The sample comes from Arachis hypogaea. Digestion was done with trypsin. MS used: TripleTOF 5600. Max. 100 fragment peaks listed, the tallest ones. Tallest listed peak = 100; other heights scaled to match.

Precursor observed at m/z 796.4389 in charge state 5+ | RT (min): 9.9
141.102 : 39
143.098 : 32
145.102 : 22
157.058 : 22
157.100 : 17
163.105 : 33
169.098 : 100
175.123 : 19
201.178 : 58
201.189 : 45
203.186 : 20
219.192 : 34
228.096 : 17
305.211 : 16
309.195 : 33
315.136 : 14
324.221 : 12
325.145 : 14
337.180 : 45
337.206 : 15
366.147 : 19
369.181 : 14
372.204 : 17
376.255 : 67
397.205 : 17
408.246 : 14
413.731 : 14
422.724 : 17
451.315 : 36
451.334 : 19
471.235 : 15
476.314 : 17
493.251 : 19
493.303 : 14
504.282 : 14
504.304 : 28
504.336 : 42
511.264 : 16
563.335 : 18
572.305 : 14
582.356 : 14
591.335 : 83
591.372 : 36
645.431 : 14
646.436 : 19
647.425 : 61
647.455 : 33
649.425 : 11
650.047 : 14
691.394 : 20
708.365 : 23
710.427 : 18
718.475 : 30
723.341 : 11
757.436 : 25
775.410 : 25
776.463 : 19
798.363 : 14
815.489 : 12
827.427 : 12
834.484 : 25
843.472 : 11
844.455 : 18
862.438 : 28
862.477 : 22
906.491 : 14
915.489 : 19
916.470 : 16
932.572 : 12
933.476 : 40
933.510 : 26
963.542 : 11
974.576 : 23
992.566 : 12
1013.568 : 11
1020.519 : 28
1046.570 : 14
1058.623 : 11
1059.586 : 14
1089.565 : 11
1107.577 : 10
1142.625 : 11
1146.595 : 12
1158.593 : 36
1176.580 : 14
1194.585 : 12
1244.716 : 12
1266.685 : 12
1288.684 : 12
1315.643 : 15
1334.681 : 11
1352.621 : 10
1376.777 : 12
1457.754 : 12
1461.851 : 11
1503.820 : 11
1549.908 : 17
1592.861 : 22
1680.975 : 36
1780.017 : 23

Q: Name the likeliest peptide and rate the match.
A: {"(itraq8)-AQSPSSASSSASSSPAPAPAPAVEAQSDK(itraq8)APVK(itraq8)": "very high"}

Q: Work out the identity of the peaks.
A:
ion	m/z
b3	591.335
b1	376.255
y10	1680.975
y1	451.315
y4	718.475
b8	1020.519
b2	504.304
b7	933.510
b5	775.410
y13^2+	974.576
y11	1780.017
b7-H2O	915.489
y9^2+	776.463
a3	563.335
b6-H2O	844.455
a2	476.314
int(PAVE)	397.205
whole tag	305.211
b7-NH3	916.470
y13^3+	650.047
b10-H2O	1176.580
y3^2+	324.221
b10	1194.585
y15^2+	1058.623
b9-H2O	1089.565
b9	1107.577

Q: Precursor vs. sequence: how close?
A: With a calculated m/z of 796.4295, the error comes to +11.8 ppm.

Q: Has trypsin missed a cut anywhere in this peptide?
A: Missed after K29; count 1.

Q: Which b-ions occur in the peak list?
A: b1, b2, b3, b5, b7, b8, b9 and b10.

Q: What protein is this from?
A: Dihydrolipoamide acetyltransferase component of pyruvate dehydrogenase complex (Ahy_B09g099147, A0A444XTX5), residues 130 to 162.